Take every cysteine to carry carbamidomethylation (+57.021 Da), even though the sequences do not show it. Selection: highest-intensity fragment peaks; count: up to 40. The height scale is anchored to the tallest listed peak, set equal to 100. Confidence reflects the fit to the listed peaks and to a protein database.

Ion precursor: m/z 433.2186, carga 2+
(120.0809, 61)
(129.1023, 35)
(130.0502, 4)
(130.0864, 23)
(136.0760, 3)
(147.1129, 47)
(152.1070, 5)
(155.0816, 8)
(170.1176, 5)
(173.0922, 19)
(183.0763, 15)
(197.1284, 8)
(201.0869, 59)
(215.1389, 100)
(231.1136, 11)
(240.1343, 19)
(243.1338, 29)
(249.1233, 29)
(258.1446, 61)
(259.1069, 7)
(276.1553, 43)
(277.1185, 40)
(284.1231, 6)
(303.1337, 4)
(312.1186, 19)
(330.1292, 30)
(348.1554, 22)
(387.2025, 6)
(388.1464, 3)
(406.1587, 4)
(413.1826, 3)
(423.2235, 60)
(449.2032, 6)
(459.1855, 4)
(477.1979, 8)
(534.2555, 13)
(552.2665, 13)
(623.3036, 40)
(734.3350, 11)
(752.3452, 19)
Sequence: LEAEFEK
Certainty: 99%
Modified residues: none; Molecular formula: C39H60N8O14; Monoisotopic mass: 864.4229 Da; Mass error: -0.3 ppm; Neutral mass: 864.423 Da; Residues the ladder does not order: none
Ions assigned: 215.14 a2, 120.08 imm. F, 258.14 y2-H2O, 423.22 y3, 201.09 EA internal, 147.11 y1, 276.16 y2, 623.30 y5, 277.12 EF internal, 129.10 y1-H2O, 330.13 EAE internal, 249.12 EF-CO internal, 243.13 b2, 130.09 y1-NH3, 348.16 AEF internal, 312.12 EAE-H2O internal, 173.09 EA-CO internal, 752.35 y6, 183.08 EA-H2O internal, 552.27 y4, 534.26 y4-H2O, 734.34 y6-H2O, 477.20 EAEF internal, 259.11 EF-H2O internal, 406.16 EFE internal

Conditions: Sample details: run type: standard. Fragmentation technique: HCD. Origin: chemical peptide synthesis.